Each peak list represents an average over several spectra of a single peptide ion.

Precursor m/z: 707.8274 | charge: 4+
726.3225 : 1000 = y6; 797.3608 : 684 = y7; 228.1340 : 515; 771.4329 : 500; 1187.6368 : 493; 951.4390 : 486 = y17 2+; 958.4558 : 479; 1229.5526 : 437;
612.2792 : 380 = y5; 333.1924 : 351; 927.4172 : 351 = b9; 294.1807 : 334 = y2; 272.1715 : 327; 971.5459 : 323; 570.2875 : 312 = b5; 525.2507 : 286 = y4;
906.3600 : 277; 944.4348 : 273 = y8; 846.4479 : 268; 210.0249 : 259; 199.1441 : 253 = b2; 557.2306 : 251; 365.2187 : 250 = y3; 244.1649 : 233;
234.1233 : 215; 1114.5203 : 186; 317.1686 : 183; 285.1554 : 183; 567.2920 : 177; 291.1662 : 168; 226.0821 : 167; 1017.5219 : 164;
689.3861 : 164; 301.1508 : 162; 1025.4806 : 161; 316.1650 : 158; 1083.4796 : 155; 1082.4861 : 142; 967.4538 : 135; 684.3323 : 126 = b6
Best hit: VVDQQNAGDPAYRPMAGNFANSC[+57.0215]AFK
Probability correct: 90%
Close rivals: none
PTMs: carbamidomethylation on C23; Share of listed intensity explained: 40%; Cleavages seen: 11 of 25; Species: Escherichia coli

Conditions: Biological source: Escherichia coli. Fragmentation method: HCD.